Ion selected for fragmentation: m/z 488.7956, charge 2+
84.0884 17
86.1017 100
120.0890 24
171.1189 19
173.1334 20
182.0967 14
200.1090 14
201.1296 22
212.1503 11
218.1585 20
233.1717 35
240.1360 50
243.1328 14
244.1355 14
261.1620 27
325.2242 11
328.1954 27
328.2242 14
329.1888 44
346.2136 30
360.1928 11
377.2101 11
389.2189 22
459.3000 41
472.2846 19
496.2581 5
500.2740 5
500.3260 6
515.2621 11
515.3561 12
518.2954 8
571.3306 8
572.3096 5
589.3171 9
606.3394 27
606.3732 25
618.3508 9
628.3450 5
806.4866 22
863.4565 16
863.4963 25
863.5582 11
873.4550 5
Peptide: IGSLFLQAK
Reliability: confident
Modifications: none | Chemical formula: C46H77N11O12 | Calculated mass: 975.5753 Da | Mass error: +1.4 ppm | Share of listed intensity explained: 40% | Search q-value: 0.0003
Peak assignments:
84.0884 17 ?
86.1017 100 ?
120.0890 24 ?
171.1189 19 b2
173.1334 20 ?
182.0967 14 ?
200.1090 14 ?
201.1296 22 y2-NH3
212.1503 11 ?
218.1585 20 y2
233.1717 35 ?
240.1360 50 b3-H2O
243.1328 14 ?
244.1355 14 ?
261.1620 27 ?
325.2242 11 ?
328.1954 27 ?
328.2242 14 ?
329.1888 44 y3-NH3
346.2136 30 y3
360.1928 11 ?
377.2101 11 ?
389.2189 22 int(FLQ)
459.3000 41 y4
472.2846 19 ?
496.2581 5 ?
500.2740 5 b5-H2O
500.3260 6 ?
515.2621 11 ?
515.3561 12 ?
518.2954 8 b5
571.3306 8 ?
572.3096 5 ?
589.3171 9 y5-NH3
606.3394 27 ?
606.3732 25 y5
618.3508 9 ?
628.3450 5 ?
806.4866 22 y7
863.4565 16 ?
863.4963 25 y8
863.5582 11 ?
873.4550 5 ?

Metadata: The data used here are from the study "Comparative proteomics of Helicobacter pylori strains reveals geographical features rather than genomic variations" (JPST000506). Experimental condition: organism: Helicobacter pylori. The enzyme used for digestion was trypsin.